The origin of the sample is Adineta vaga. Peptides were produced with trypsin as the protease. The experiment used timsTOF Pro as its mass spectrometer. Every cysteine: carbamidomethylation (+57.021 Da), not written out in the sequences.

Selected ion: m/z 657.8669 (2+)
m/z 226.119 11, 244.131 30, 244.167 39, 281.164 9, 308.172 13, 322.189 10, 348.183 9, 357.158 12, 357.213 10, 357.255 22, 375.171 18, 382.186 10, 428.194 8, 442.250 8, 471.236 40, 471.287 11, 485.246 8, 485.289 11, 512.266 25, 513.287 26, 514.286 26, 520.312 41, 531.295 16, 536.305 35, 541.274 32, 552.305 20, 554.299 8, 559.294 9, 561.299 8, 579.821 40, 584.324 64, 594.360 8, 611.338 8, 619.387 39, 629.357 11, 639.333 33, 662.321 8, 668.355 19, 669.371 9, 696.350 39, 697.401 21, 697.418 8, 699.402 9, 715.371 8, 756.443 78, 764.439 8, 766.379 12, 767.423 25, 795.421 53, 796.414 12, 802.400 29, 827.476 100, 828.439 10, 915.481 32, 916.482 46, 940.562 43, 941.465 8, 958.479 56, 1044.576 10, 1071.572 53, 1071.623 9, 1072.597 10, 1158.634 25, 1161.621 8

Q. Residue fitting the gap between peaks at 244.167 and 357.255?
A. The separation is 113.088, consistent with leucine or isoleucine (L/I) at residue mass 113.084.

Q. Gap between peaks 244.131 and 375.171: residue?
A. Taking the difference yields 131.040, in agreement with methionine (M), residue mass 131.040.

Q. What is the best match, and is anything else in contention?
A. GVSMLAHVYIPK, firm, 99%

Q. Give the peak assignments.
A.
226.119 b3-H2O+
244.131 b3+
244.167 y2+
308.172 internal AHV
322.189 internal LAH
357.158 b4-H2O+
357.255 y3+
375.171 b4+
471.236 internal AHVY
513.287 internal HVYI
520.312 y4+
531.295 a6+
536.305 y9++
541.274 b6-H2O+
559.294 b6+
579.821 y10++
619.387 y5+
629.357 y11++
668.355 a7+
696.350 b7+
756.443 y6+
767.423 a8+
795.421 b8+
827.476 y7+
940.562 y8+
958.479 b9+
1071.572 b10+
1158.634 y10+

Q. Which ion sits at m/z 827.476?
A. For m/z 827.476, the assignment is y7+: the last 7 residues (AHVYIPK), charge 1+.

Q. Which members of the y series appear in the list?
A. y2, y3, y4, y5, y6, y7, y8, y9, y10 and y11.

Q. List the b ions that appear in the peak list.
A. b3, b4, b6, b7, b8, b9 and b10.

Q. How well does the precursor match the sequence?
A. The theoretical m/z is 657.8656, which gives an error of +2.0 ppm.